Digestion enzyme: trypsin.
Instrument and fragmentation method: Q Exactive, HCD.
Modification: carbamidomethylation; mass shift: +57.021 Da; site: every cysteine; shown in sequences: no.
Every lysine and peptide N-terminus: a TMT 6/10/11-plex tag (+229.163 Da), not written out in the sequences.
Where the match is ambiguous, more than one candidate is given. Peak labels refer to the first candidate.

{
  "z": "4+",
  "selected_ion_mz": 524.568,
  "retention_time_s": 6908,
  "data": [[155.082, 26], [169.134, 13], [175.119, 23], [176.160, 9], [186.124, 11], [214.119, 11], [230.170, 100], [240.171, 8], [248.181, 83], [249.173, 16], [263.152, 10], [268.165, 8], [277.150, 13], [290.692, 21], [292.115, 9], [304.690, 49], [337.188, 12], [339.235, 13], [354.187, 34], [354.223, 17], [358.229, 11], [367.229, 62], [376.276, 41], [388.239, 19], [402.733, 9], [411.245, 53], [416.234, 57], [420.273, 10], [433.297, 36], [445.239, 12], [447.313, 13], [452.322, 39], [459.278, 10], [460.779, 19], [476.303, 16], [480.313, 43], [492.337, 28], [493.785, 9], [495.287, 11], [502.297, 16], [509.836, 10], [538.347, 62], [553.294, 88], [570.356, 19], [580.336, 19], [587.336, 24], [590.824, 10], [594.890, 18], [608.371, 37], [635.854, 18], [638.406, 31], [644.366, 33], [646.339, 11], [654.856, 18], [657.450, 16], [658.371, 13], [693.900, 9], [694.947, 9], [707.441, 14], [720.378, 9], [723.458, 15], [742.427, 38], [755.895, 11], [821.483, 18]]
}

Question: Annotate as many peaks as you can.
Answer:
230.17	tag ion
268.17	PGL internal
277.15	b3 2+
354.19	b5 2+
376.28	y1
388.24	a2
416.23	b2
445.24	b7-H2O 2+
452.32	y4 2+
509.84	y5 2+
538.35	y6 2+
553.29	b3
594.89	y7 2+
638.41	y8 2+
646.34	b11 2+
694.95	y9 2+
723.46	y10 2+

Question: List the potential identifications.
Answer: GEHPGLSIGDVAKK
Conf.: firm

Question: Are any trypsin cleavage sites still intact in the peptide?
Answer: 1, C-terminal to K13.

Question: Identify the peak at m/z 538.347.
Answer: m/z 538.347 is due to y6 2+, that is, the last 6 residues (GDVAKK), charge 2+.